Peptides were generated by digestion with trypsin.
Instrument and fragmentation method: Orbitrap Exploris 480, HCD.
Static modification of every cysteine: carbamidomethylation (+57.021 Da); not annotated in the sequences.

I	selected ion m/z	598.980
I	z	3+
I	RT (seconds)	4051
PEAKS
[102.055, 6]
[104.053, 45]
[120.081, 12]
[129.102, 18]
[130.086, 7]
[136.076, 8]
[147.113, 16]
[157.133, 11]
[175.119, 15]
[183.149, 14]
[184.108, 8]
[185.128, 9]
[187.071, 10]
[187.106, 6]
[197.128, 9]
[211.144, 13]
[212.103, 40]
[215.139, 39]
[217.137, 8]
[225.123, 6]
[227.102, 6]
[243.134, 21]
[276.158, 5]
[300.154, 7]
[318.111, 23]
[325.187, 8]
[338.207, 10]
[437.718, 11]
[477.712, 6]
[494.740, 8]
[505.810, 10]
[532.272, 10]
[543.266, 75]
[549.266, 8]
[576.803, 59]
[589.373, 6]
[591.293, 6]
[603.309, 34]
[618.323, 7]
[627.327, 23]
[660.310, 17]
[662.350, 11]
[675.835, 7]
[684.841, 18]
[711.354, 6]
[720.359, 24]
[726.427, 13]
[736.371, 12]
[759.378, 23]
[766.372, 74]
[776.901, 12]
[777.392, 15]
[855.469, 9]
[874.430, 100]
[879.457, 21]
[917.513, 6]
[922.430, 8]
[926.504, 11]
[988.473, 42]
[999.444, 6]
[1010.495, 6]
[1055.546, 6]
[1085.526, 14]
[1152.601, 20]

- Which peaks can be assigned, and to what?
  102.055 a1 | 175.119 y1 | 215.139 a2 | 225.123 b2-H2O | 243.134 b2 | 300.154 LAD internal | 338.207 b3-H2O | 576.803 y10^2 | 618.323 y11-H2O^2 | 627.327 y11^2 | 675.835 y12-H2O^2 | 684.841 y12^2 | 711.354 y13-H2O^2 | 720.359 y13^2 | 726.427 y6 | 776.901 y14^2 | 855.469 y7 | 926.504 y8 | 1055.546 y9 | 1152.601 y10

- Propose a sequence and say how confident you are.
  ELLADTPEAEHSLLTR, 0.99
Probable co-eluting peptide: LPNPDLSWEK, charge 2, m/z 599.81; its peaks: 147.113 y1 | 211.144 b2 | 276.158 y2 | 325.187 b3 | 549.266 y4 | 662.350 y5 | 874.430 y7 | 988.473 y8 | 1085.526 y9